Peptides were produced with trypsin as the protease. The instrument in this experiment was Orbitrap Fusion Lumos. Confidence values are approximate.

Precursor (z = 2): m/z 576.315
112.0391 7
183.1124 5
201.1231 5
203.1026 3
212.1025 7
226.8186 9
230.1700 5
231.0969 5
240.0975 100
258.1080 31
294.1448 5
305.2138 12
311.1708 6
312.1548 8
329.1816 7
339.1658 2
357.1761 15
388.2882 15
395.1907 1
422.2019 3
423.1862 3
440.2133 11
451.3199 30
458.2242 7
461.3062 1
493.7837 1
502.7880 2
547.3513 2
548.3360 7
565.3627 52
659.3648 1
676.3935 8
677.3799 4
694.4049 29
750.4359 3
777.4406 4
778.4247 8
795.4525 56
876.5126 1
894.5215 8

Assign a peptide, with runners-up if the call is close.
(ac)-SQVTENK(tmtpro), probability 99%

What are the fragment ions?
451.3199,y1
565.3627,y2
694.4049,y3
795.4525,y4
894.5215,y5
258.1080,b2
357.1761,b3
458.2242,b4
547.3513,y2-H2O
548.3360,y2-NH3
676.3935,y3-H2O
677.3799,y3-NH3
777.4406,y4-H2O
778.4247,y4-NH3
876.5126,y5-H2O
502.7880,y6-H2O++
240.0975,b2-H2O
339.1658,b3-H2O
440.2133,b4-H2O
329.1816,a3
183.1124,VT-H2O internal
201.1231,VT internal
203.1026,TE-CO internal
231.0969,TE internal
305.2138,cleaved tag

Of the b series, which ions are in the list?
b2, b3 and b4.